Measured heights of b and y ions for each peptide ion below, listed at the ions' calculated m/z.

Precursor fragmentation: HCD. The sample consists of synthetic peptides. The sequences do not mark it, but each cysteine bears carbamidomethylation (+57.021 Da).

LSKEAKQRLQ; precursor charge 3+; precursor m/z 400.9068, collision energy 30
147.076 50 "y1";
201.123 20 "b2";
260.160 10 "y2";
336.711 20 "y5++";
372.230 50 "y6++";
416.262 50 "y3";
436.751 60 "y7++";
458.261 20 "b4";
471.280 40 "b8++";
500.799 200 "y8++";
544.320 999 "y4";
672.415 70 "y5";
743.452 140 "y6";
872.495 160 "y7"

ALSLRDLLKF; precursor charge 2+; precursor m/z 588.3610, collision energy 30
166.086 50 "y1";
185.128 100 "b2";
272.160 30 "b3";
294.181 300 "y2";
385.232 10 "b7++";
407.265 40 "y3";
496.300 60 "y8++";
505.821 30 "b9++";
520.349 30 "y4";
541.346 20 "b5";
552.842 40 "y9++";
656.373 110 "b6";
769.457 220 "b7";
882.541 999 "b8";
904.561 30 "y7";
991.594 120 "y8";
1010.636 50 "b9"

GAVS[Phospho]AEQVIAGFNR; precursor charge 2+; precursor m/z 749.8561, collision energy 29
129.066 40 "b2";
175.119 100 "y1";
228.134 90 "b3";
289.162 140 "y2";
436.230 70 "y3";
493.252 559 "y4";
564.289 999 "y5";
595.212 50 "b6";
677.373 979 "y6";
723.271 60 "b7";
776.441 529 "y7";
822.339 90 "b8";
904.500 619 "y8";
1033.542 579 "y9";
1104.580 130 "y10";
1271.578 110 "y11"

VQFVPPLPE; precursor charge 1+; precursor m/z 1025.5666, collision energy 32
228.134 150 "b2";
245.113 100 "y2";
358.197 20 "y3";
375.203 180 "b3";
455.250 30 "y4";
474.271 20 "b4";
552.303 999 "y5";
781.461 40 "b7"